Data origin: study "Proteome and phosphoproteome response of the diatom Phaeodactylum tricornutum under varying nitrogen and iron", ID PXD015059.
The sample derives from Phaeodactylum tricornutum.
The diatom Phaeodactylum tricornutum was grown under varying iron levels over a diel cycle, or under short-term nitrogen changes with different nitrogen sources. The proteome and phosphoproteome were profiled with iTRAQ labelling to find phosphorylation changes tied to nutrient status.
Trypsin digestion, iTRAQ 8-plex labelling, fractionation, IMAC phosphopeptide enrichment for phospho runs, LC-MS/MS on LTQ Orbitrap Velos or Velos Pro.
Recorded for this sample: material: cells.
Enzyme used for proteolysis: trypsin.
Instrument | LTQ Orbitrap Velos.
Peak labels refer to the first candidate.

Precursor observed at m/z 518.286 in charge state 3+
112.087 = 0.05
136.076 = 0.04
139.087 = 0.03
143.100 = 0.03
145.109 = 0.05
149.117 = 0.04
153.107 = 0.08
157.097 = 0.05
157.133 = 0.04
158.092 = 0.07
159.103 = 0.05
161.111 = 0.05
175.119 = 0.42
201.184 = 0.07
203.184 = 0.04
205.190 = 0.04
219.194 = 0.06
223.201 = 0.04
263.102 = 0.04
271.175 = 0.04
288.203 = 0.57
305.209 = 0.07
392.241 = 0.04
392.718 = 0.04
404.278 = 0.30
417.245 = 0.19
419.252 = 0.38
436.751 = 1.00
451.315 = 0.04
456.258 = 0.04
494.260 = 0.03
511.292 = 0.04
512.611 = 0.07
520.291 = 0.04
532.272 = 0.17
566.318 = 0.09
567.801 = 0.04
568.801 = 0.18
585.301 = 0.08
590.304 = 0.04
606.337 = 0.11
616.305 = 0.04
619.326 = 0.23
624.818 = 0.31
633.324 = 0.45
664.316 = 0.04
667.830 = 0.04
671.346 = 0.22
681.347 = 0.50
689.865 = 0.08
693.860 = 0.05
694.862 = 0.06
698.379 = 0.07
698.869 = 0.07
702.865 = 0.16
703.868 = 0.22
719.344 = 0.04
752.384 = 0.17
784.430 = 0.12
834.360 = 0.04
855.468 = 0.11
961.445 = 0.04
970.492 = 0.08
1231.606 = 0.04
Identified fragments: 112.087 imm. R-NH3, 158.092 y1-NH3, 175.119 y1, 263.102 int. FD, 271.175 y2-NH3, 288.203 y2, 392.718 y6-NH3^2+, 417.245 y3, 419.252 b1, 436.751 y7^2+, 456.258 int. DAIR, 494.260 y8^2+, 511.292 b6^2+, 512.611 precursor-NH3^3+, 532.272 y4, 566.318 b2, 567.801 y9^2+, 568.801 b7^2+, 624.818 b8-NH3^2+, 633.324 b8^2+, 664.316 b3-NH3, 671.346 y5-NH3, 681.347 b3, 689.865 b9^2+, 752.384 b4, 784.430 y6-NH3, 855.468 y7-NH3, 970.492 y8-NH3
Call: [+304.2054]-NFDAIRDELR, probability 99%
Modifications: an iTRAQ 8-plex tag on the N-terminus
Formula: C60[13C]7H109N20[15N]O21
Monoisotopic mass: 1551.8312 Da
Matched intensity: 69%
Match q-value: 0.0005
From protein: Phospho-2-dehydro-3-deoxyheptonate aldolase (AroA, B7FRJ9)
Order not shown by the fragments: I5-R6